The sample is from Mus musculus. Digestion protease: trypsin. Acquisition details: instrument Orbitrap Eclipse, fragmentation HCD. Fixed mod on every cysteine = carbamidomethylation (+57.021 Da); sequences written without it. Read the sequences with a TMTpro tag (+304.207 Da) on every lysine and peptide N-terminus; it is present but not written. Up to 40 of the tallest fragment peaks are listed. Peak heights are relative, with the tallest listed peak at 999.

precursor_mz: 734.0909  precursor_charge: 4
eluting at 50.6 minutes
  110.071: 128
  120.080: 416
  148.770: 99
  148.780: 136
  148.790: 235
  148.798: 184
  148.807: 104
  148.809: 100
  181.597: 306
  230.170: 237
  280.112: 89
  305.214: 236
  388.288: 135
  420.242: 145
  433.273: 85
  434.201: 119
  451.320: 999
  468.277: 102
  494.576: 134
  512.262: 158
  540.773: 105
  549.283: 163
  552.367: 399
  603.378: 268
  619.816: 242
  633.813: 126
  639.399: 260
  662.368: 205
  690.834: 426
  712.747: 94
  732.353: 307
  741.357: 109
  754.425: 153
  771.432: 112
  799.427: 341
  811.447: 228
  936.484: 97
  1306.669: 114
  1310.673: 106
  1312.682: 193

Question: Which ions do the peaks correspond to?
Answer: 451.320 is y1, 552.367 is y2, 639.399 is y3, 754.425 is y4, 811.447 is y5, 420.242 is b1, 549.283 is b2, 662.368 is b3, 799.427 is b4, 936.484 is b5, 512.262 is b6^2, 540.773 is b7^2, 633.813 is b8^2, 690.834 is b9^2, 741.357 is b10^2, 494.576 is b10^3, 732.353 is b10-18^2, 771.432 is a4, 110.071 is immonium H, 120.080 is immonium F, 305.214 is whole tag

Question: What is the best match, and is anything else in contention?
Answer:
- DELHHSGWNTCSSCFGDSTK, probability 0.99

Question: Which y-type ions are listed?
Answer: y1, y2, y3, y4 and y5.